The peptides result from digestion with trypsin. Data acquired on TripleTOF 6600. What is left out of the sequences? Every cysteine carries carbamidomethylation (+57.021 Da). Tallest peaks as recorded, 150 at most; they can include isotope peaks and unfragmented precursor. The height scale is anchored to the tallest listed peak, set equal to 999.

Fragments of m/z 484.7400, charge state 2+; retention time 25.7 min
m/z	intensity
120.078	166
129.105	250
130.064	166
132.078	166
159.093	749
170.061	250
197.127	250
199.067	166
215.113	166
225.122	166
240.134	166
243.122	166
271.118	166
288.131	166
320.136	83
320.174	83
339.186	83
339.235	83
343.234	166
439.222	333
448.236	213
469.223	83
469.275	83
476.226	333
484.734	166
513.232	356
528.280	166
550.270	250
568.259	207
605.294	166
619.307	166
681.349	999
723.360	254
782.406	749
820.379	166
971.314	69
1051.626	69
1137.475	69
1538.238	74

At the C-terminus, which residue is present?
Lysine, symbol K.

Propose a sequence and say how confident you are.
{"WTIEYEK": 0.95}

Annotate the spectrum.
129.105 (y1-H2O); 159.093 (imm W); 288.131 (b2); 439.222 (y3); 476.226 (precursor-NH3++); 568.259 (y4); 681.349 (y5); 782.406 (y6)

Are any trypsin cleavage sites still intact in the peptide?
Missed cleavages: none.